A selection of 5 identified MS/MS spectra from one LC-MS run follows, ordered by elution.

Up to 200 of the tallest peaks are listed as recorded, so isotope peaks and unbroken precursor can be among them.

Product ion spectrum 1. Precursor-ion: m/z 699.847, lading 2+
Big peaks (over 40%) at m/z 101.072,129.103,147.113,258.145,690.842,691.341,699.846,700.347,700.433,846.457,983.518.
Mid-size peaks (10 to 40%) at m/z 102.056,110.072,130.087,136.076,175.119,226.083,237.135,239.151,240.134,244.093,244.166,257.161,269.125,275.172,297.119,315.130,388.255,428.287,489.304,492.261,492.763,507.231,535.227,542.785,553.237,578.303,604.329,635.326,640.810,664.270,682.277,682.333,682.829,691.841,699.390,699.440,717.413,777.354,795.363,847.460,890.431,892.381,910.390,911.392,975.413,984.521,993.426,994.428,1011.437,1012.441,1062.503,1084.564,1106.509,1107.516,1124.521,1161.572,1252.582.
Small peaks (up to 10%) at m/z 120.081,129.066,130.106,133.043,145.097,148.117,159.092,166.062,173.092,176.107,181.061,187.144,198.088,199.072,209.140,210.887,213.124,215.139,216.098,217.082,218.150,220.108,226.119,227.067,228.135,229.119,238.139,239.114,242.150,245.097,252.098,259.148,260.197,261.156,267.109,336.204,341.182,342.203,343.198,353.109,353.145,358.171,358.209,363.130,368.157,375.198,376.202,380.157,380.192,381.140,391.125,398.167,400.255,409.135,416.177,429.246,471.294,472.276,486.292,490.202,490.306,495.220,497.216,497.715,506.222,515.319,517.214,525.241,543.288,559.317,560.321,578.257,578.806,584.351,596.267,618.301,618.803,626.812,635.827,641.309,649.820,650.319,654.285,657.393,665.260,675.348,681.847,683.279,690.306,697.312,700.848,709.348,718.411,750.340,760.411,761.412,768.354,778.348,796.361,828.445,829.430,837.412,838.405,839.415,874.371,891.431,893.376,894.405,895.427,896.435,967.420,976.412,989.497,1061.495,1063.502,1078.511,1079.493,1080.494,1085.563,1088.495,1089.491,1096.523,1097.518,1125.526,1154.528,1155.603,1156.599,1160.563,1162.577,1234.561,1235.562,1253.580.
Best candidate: ENATHEIDTLQK
Estimated probability: 0.99
Other candidates: none close
Bonds covered: 11 of 11
Interpreted peaks:
imm(Q): 101.072
a1: 102.056
imm(H): 110.072
y1-18: 129.103
y1-17: 130.087
y1-18 iso1: 130.106
internal-AT-28: 145.097
y1: 147.113
y1 iso1: 148.117
internal-AT: 173.092
internal-TL-28: 187.144
internal-DT-18: 199.072
internal-TL: 215.139
a2: 216.098
internal-DT: 217.082
b2-18: 226.083
b2-17: 227.067
internal-ID: 229.119
internal-TH: 239.114
internal-LQ: 242.150
b2: 244.093
b2 iso1: 245.097
y2-18: 257.161
y2-17: 258.145
y2-17 iso1: 259.148
internal-HE: 267.109
y2: 275.172
b3-18: 297.119
b3: 315.130
internal-TLQ: 343.198
internal-THE: 368.157
internal-HEI: 380.192
y3: 388.255
b4-18: 398.167
b4: 416.177
y4-18: 471.294
y4-17: 472.276
y4: 489.304
y4 iso1: 490.306
y8(2+): 492.261
y8(2+) iso1: 492.763
internal-HEID: 495.220
b9-18(2+): 497.216
b9-18(2+) iso1: 497.715
b9(2+): 506.222
a5: 525.241
b5-18: 535.227
y9(2+): 542.785
y9(2+) iso1: 543.288
b5: 553.237
y10(2+): 578.303
y10(2+) iso1: 578.806
y5: 604.329
y11-17(2+): 626.812
y11(2+): 635.326
y11(2+) iso1: 635.827
a6: 654.285
b6-18: 664.270
b6: 682.277
b6 iso1: 683.279
precursor-18(2+): 690.842
precursor-18(2+) iso1: 691.341
precursor-18(2+) iso2: 691.841
precursor(2+): 699.846
precursor(2+) iso1: 700.347
precursor(2+) iso2: 700.848
y6: 717.413
y6 iso1: 718.411
b7-18: 777.354
b7: 795.363
b7 iso1: 796.361
y7-18: 828.445
y7-17: 829.430
y7: 846.457
y7 iso1: 847.460
b8-18: 892.381
b8-18 iso1: 893.376
b8: 910.390
b8 iso1: 911.392
y8: 983.518
y8 iso1: 984.521
b9-18: 993.426
b9-18 iso1: 994.428
b9: 1011.437
b9 iso1: 1012.441
y9: 1084.564
y9 iso1: 1085.563
a10: 1096.523
a10 iso1: 1097.518
b10-18: 1106.509
b10-18 iso1: 1107.516
b10: 1124.521
b10 iso1: 1125.526
y10: 1155.603
y10 iso1: 1156.599
b11-18: 1234.561
b11-18 iso1: 1235.562
b11: 1252.582
b11 iso1: 1253.580

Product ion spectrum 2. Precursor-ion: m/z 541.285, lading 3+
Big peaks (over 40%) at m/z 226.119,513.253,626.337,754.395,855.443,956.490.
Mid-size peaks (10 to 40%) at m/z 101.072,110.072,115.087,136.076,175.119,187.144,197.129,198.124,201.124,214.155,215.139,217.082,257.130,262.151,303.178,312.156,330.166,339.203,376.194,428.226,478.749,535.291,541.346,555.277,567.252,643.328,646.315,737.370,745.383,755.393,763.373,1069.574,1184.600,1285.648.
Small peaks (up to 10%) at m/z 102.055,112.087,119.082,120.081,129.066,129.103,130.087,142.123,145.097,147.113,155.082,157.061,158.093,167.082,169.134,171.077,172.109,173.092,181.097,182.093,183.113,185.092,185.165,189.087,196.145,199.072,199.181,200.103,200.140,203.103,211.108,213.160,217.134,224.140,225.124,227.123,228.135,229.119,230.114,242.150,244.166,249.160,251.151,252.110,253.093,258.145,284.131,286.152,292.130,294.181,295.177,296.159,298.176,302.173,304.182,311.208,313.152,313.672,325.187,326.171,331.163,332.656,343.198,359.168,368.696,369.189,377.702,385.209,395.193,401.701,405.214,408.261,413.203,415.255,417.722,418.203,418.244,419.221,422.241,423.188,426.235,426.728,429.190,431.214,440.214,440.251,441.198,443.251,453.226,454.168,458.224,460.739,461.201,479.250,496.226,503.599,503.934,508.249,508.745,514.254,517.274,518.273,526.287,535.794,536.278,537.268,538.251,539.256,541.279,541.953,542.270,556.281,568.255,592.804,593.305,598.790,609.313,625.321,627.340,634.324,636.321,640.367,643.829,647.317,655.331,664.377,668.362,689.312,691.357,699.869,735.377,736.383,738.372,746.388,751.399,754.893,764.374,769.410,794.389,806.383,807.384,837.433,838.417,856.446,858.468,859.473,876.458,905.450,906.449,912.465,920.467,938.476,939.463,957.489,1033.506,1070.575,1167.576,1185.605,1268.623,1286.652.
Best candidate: QALLYQVDC(+57.02)LKDR
Estimated probability: 0.85
Other candidates: none close
Bonds covered: 9 of 12
Interpreted peaks:
a1: 101.072
imm(R-17): 112.087
imm(Y): 136.076
y1-17: 158.093
a2: 172.109
y1: 175.119
b2-18: 182.093
b2: 200.103
b3-18: 295.177
b3-17: 296.159
b4-18: 408.261
y3: 418.244
y7(2+): 453.226
y8-18(2+): 508.249
y8-17(2+): 508.745
y9(2+): 598.790
y10(2+): 655.331
y5: 691.357
y6: 806.383
y6 iso1: 807.384
y7: 905.450
y7 iso1: 906.449
y8: 1033.506

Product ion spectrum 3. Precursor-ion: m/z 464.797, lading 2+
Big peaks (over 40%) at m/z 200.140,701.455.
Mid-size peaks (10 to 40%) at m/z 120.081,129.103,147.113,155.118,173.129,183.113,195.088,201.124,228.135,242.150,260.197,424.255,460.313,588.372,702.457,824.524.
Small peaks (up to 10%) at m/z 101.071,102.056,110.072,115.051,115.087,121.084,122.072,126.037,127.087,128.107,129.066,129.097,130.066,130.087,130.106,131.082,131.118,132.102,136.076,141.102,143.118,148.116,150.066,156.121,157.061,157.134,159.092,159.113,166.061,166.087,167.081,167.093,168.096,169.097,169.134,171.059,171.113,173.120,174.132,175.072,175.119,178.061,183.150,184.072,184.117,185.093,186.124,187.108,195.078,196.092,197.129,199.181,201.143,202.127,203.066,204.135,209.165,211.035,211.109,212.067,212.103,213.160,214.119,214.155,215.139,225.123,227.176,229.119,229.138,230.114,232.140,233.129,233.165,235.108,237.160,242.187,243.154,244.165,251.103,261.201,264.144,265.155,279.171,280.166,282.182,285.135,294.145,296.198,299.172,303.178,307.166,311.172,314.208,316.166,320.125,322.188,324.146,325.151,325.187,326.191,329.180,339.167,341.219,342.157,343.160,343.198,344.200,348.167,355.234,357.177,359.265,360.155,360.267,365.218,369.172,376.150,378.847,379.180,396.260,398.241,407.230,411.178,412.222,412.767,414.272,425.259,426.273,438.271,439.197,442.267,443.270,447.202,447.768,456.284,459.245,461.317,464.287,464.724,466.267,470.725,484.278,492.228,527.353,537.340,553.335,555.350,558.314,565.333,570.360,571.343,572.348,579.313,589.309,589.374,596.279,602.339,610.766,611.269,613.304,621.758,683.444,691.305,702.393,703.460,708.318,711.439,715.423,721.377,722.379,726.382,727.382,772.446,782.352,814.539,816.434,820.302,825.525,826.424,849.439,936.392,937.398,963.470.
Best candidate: NLITLNLK
Estimated probability: 0.95
Other candidates: none close
Bonds covered: 7 of 7
Interpreted peaks:
y1-18: 129.103
y1-17: 130.087
y1-18 iso1: 130.106
y1: 147.113
y1 iso1: 148.116
a2: 200.140
a2 iso1: 201.143
b2-17: 211.109
b2: 228.135
b2 iso1: 229.138
y2-18: 242.187
y4(2+): 244.165
y2: 260.197
y2 iso1: 261.201
internal-TLN-18: 311.172
internal-TLN: 329.180
b3: 341.219
a4: 414.272
b4-18: 424.255
b4-18 iso1: 425.259
b4: 442.267
b4 iso1: 443.270
precursor-17(2+): 456.284
a5: 527.353
b5-18: 537.340
b5: 555.350
y5-18: 570.360
y5-17: 571.343
y5-17 iso1: 572.348
y5: 588.372
y5 iso1: 589.374
y6-18: 683.444
y6: 701.455
y6 iso1: 702.457
y6 iso2: 703.460
y7: 814.539

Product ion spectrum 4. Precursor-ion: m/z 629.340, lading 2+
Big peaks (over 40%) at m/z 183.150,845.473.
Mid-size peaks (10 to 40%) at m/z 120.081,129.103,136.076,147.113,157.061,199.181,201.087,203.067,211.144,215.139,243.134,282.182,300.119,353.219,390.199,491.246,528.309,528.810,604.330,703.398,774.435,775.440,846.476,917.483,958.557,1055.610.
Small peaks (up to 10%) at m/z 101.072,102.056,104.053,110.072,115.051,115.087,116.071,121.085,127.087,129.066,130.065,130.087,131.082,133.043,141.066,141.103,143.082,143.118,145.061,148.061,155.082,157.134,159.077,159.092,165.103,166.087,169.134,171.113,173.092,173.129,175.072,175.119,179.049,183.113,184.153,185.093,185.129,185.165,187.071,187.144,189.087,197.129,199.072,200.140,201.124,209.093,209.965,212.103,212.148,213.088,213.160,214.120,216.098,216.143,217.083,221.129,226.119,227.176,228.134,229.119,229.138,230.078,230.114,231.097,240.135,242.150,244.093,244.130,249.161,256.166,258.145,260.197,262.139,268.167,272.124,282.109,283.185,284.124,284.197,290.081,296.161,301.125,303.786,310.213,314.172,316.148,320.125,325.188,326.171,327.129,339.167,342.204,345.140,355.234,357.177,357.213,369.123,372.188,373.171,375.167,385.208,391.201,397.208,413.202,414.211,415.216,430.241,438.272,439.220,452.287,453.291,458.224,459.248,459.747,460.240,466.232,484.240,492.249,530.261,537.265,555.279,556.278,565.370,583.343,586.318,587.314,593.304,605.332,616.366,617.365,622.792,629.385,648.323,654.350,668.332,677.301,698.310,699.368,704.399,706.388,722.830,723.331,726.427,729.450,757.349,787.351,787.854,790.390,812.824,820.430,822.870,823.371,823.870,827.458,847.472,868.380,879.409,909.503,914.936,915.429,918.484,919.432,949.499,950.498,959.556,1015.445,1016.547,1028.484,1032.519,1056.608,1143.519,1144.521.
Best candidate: SDPIAAVLTQDK
Estimated probability: 0.99
Other candidates: none close
Bonds covered: 10 of 11
Interpreted peaks:
imm(Q): 101.072
y1-18: 129.103
y1-17: 130.087
y1: 147.113
a2: 175.072
b2: 203.067
internal-AAV: 242.150
y2-18: 244.130
internal-IAA: 256.166
y2: 262.139
a3: 272.124
b3-18: 282.109
internal-PIA: 282.182
internal-PIA iso1: 283.185
internal-AVL: 284.197
b3: 300.119
b3 iso1: 301.125
internal-DPI: 326.171
internal-TQD-18: 327.129
internal-TQD: 345.140
internal-PIAA: 353.219
internal-IAAV: 355.234
y3-18: 372.188
y3-17: 373.171
a4: 385.208
y3: 390.199
y3 iso1: 391.201
internal-DPIA: 397.208
b4: 413.202
internal-PIAAV: 452.287
internal-PIAAV iso1: 453.291
internal-LTQD: 458.224
b5-18: 466.232
b5: 484.240
y4: 491.246
y4 iso1: 492.249
y10(2+): 528.309
y10(2+) iso1: 528.810
b6-18: 537.265
b6: 555.279
b6 iso1: 556.278
internal-PIAAVL: 565.370
y5-18: 586.318
y5: 604.330
y5 iso1: 605.332
b7: 654.350
y6: 703.398
y6 iso1: 704.399
y7: 774.435
y7 iso1: 775.440
y8-18: 827.458
y8: 845.473
y8 iso1: 846.476
y8 iso2: 847.472
y9: 958.557
y9 iso1: 959.556
y10: 1055.610
y10 iso1: 1056.608

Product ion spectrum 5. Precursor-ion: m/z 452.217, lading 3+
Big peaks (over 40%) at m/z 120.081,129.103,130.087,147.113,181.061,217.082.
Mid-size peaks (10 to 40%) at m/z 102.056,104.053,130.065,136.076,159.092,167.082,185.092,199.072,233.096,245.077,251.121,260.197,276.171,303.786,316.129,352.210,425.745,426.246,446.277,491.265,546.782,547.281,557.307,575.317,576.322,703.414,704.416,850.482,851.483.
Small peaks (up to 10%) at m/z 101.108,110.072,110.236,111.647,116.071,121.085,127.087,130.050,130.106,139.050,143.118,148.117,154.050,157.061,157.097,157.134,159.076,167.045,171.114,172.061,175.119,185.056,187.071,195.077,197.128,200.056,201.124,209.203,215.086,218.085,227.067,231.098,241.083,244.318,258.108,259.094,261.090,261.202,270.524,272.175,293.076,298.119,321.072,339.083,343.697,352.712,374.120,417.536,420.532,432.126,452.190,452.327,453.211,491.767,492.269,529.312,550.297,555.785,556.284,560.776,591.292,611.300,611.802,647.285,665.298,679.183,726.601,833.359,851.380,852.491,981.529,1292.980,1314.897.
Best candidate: DEEMFKEWLK
Estimated probability: 0.99
Other candidates: none close
Bonds covered: 8 of 9
Interpreted peaks:
imm(K): 101.108
imm(E): 102.056
imm(M): 104.053
imm(F): 120.081
imm(F) iso1: 121.085
y1-18: 129.103
y1-17: 130.087
y1: 147.113
y1 iso1: 148.117
imm(W): 159.092
a2: 217.082
a2 iso1: 218.085
b2-18: 227.067
internal-EE-28: 231.098
internal-EM-28: 233.096
internal-EE-18: 241.083
b2: 245.077
internal-EE: 259.094
y2: 260.197
internal-EM: 261.090
y2 iso1: 261.202
internal-FK: 276.171
internal-EW-18: 298.119
internal-EW: 316.129
y5-17(2+): 343.697
y5(2+): 352.210
y5(2+) iso1: 352.712
b3: 374.120
y6(2+): 425.745
y6(2+) iso1: 426.246
y3: 446.277
y7(2+): 491.265
y7(2+) iso1: 491.767
y7(2+) iso2: 492.269
y8-18(2+): 546.782
y8-18(2+) iso1: 547.281
y8(2+): 555.785
y8(2+) iso1: 556.284
y4-18: 557.307
y4: 575.317
y4 iso1: 576.322
internal-FKEW: 591.292
y9-18(2+): 611.300
y9-18(2+) iso1: 611.802
y5: 703.414
y5 iso1: 704.416
y6: 850.482
y6 iso1: 851.483
y6 iso2: 852.491
y7: 981.529

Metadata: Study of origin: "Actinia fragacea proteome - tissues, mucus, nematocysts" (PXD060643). Derived from Actinia fragacea. Recorded for this sample: extract: SDT buffer protein extract, trypsin digest. Digest: trypsin. Recorded with HCD fragmentation (instrument: Q Exactive HF).